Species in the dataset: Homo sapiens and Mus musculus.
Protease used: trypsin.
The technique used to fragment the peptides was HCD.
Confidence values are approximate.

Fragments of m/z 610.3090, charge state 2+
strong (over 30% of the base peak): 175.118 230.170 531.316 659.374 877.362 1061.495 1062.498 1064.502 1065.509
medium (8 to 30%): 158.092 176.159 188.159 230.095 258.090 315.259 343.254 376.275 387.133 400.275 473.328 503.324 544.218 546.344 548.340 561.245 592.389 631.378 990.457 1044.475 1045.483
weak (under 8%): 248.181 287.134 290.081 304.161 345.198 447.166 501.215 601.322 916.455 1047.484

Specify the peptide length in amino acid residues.
Length: 8 residues.

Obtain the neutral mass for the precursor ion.
Subtract 1.00728 from the m/z and multiply the result by 2: 1218.603 Da.

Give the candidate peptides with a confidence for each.
[TMT6plex]-LGMQPC[Carbamidomethyl]ER, 0.99

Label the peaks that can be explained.
y1 (175.118), y2 (304.161), y4 (561.245), y7 (877.362), b1 (343.254), b2 (400.275), b3 (531.316), b4 (659.374), b6 (916.455), y1-NH3 (158.092), y2-NH3 (287.134), y3-NH3 (447.166), y4-NH3 (544.218), a1 (315.259), a3 (503.324), a4 (631.378), internal PC[Carbamidomethyl]E (387.133), intact tag (230.170)

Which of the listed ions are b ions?
b1, b2, b3, b4 and b6.

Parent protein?
Coatomer subunit gamma-2 (COPG2, Q9UBF2, Homo sapiens), residues 805 to 812; it is shared, with other genes numbering 1.

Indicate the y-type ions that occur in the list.
y1, y2, y4 and y7.